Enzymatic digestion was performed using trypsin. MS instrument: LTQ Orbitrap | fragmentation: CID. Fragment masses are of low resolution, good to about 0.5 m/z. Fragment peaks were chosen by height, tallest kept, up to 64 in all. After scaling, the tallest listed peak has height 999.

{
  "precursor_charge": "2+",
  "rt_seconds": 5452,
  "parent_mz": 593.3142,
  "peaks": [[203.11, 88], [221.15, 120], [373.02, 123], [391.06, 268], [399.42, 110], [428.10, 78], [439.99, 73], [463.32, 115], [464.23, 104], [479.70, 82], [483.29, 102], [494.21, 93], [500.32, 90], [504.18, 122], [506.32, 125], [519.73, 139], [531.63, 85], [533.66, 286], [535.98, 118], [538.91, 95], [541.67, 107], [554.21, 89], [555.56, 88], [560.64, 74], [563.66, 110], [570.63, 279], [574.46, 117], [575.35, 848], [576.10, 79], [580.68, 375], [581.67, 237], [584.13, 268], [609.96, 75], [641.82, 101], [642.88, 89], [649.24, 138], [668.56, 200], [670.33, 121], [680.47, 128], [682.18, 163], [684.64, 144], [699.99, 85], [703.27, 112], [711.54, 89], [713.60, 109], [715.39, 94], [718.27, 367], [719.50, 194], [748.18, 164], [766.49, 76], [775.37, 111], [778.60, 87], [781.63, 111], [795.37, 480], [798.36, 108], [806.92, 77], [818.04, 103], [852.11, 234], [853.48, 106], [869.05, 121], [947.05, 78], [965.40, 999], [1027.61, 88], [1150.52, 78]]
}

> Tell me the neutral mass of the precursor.
From (m/z − 1.00728) × 2 we get 1184.614 Da.

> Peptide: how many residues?
11 residues in total.

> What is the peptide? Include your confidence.
* TSFFQALGITT [99%]

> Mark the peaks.
221.15 [y(2)], 391.06 [y(4)], 504.18 [y(5)], 575.35 [y(6)], 703.27 [y(7)], 483.29 [b(4)], 682.18 [b(6)], 795.37 [b(7)], 965.40 [b(9)], 373.02 [y(4)-H2O], 584.13 [parent-H2O^2+]

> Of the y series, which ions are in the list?
y2, y4, y5, y6 and y7.

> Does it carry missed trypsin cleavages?
It has none.

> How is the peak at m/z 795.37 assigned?
What appears at m/z 795.37 is b(7), namely the first 7 residues (TSFFQAL), charge 1+.

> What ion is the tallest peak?
It is b(9) at m/z 965.40: the first 9 residues (TSFFQALGI), charge 1+.